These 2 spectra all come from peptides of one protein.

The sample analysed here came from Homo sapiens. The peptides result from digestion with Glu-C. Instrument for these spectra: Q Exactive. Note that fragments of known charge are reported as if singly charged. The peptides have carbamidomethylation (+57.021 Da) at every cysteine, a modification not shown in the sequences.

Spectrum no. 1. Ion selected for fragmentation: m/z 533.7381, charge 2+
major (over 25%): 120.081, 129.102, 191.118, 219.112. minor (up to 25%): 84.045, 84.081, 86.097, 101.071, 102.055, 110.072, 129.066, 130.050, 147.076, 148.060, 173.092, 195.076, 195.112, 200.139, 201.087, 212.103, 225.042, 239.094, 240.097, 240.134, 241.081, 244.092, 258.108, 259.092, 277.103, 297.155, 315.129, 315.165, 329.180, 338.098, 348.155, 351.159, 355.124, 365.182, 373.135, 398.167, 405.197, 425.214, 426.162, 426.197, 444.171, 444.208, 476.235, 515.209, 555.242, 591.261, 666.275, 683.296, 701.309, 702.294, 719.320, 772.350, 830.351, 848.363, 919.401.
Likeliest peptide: FAEQDAKEE
Confidence: almost certain
Alternatives: none in contention
Peak assignments:
120.08 imm. F
191.12 a2
219.11 b2
405.20 y3
102.06 imm. E
355.12 EQD-H2O internal
591.26 y5
259.09 y2-H2O
148.06 y1
240.10 EQ-H2O internal
84.08 imm. K-NH3
476.24 y4
84.05 imm. E-H2O
848.36 y7
702.29 y6-NH3
200.14 AK internal
201.09 AE internal
830.35 y7-H2O
701.31 y6-H2O
348.16 b3
719.32 y6
173.09 AE-CO internal
444.17 AEQD internal
130.05 y1-H2O
244.09 QD internal
315.17 DAK internal
444.21 DAKE internal
101.07 imm. Q
258.11 EQ internal
315.13 QDA internal
373.14 EQD internal
277.10 y2
329.18 AKE internal
351.16 y6-H2O++

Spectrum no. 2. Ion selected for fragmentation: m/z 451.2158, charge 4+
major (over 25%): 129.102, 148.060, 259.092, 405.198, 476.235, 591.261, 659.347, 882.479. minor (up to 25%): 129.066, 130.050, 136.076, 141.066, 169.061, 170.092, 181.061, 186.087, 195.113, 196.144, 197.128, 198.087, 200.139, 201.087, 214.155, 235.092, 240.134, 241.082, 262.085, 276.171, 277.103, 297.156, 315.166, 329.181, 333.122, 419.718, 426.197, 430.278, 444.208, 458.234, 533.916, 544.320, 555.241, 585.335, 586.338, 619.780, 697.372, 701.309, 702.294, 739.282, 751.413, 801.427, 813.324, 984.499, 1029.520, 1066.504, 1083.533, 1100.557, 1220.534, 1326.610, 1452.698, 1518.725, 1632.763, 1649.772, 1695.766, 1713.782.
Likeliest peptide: ANM[+15.9949]FKKFAEQDAKEE
Confidence: almost certain
Alternatives: none in contention
Peak assignments:
259.09 y2-H2O
148.06 y1
476.24 y4
405.20 y3
591.26 y5
130.05 y1-H2O
1713.78 y14-NH3
444.21 DAKE internal
186.09 b2
702.29 y6-NH3
169.06 b2-NH3
329.18 AKE internal
1083.53 b9
1326.61 b11
1066.50 b9-NH3
333.12 b3
701.31 y6-H2O
277.10 y2
1452.70 y12-NH3
315.17 DAK internal

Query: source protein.
Peptidyl-prolyl cis-trans isomerase FKBP5 (FKBP5, Q13451).

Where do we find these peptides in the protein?
ANMFKKFAEQDAKEE (410-424), FAEQDAKEE (416-424).

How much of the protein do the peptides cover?
15/457 residues (3%).